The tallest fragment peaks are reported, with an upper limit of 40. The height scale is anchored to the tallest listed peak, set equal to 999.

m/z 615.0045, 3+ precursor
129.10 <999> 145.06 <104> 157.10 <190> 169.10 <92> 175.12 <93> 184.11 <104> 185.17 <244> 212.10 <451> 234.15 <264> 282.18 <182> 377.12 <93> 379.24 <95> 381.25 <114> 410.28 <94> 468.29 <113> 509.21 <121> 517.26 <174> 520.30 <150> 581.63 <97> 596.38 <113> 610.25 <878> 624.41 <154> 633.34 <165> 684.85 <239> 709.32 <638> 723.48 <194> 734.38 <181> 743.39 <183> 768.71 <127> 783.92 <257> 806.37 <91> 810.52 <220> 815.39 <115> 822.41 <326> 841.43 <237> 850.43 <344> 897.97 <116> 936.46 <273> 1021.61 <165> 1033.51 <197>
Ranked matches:
* LTKPALVSPNIVTC[Carbamidomethyl]DSK [secure]
Chemical formula: C80H139N21O26S
Theoretical neutral mass: 1841.9921 Da
Mass error: -0.2 ppm
Bonds covered: 9 of 16
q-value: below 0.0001
Protein: Trafficking protein particle complex subunit 13 (LOC113498428, A0A7E5W0R5)
Position in protein: 18-34
Taxon: Trichoplusia ni
What each peak is: {"129.10": "y1-H2O", "169.10": "int(PA)", "184.11": "int(PN-CO)", "212.10": "int(PN)", "234.15": "y2", "282.18": "int(PAL)", "377.12": "int(TC[Carbamidomethyl]D)", "381.25": "int(PALV)", "410.28": "int(KPAL)", "468.29": "int(PALVS)", "509.21": "y4", "517.26": "y9^2+", "610.25": "y5", "624.41": "b6", "709.32": "y6", "723.48": "b7", "810.52": "b8", "822.41": "y7", "936.46": "y8", "1021.61": "b10", "1033.51": "y9"}

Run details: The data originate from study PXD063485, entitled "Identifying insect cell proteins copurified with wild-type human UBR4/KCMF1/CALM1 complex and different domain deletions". organism=Trichoplusia ni. Proteolysis: trypsin. Instrument: Orbitrap Exploris 480, HCD.